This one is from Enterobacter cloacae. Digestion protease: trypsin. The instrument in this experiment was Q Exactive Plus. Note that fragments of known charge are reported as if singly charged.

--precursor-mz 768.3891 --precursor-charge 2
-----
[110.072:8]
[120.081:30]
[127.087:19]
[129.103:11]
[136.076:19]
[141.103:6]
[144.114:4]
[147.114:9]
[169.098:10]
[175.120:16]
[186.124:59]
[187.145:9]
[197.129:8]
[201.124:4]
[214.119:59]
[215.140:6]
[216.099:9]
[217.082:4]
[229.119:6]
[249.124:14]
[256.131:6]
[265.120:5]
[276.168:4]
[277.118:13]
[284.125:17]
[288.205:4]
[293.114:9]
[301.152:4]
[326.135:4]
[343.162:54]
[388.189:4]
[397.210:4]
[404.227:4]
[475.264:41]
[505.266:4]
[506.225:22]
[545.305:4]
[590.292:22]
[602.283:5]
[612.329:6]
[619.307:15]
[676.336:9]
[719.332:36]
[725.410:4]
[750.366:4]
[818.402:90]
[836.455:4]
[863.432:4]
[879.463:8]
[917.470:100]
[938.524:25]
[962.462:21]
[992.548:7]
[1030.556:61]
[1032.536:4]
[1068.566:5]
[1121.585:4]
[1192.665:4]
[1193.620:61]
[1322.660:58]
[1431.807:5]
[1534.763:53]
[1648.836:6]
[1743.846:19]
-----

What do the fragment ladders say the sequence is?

Taking the precursor at m/z 768.3891 with its charge of 2+, we get a neutral mass of 1534.764 Da.

With water plus a proton (19.018) as the starting point, the y ladder from the C-terminus reads:
y1 175.120: +156.102 = R
y2 276.168: +101.048 = T
y? 404.227: +128.059 = a gap that may be Q, or A + G (this step gives no order)
y? 475.264: +71.037 = A
y? 590.292: +115.028 = D
y? 719.332: +129.040 = E
y? 818.402: +99.070 = V
y? 917.470: +99.068 = V
y? 1030.556: +113.086 = L/I
y? 1193.620: +163.064 = Y
y? 1322.660: +129.040 = E
Remaining mass between the last y ion and MH+: 213.11 = a gap that may be G + R, or N + V (this step gives no order)

b ions in order from the N-terminus, measured from a proton (1.007):
b2 214.119: +213.112 = a gap that may be G + R, or N + V (this step gives no order)
b3 343.162: +129.043 = E
b4 506.225: +163.063 = Y
b5 619.307: +113.082 = L/I

Combined: <gap 213.112>EYLVVEDA<gap 128.059>TR. These steps give only the mass of each gap. I and L are not distinguished.

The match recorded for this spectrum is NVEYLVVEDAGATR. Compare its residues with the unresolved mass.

Gap 213.112 -> NV (213.111)
Gap 128.059 -> GA (128.059)
Calculated mass 1534.763 Da; observed 1534.764 Da.

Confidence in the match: confident
Peak annotations: 917.47 -> y9, 818.40 -> y8, 1193.62 -> y11, 1030.56 -> y10, 214.12 -> b2, 186.12 -> a2, 1322.66 -> y12, 343.16 -> b3, 475.26 -> y5, 719.33 -> y7, 590.29 -> y6, 506.23 -> b4, 136.08 -> imm. Y, 175.12 -> y1, 619.31 -> b5, 293.11 -> internal EY, 229.12 -> internal VE, 265.12 -> internal EY-CO, 602.28 -> b5-NH3, 404.23 -> y4, 276.17 -> y2, 201.12 -> internal VE-CO, 505.27 -> internal VEYL, 301.15 -> internal AGAT, 326.14 -> b3-NH3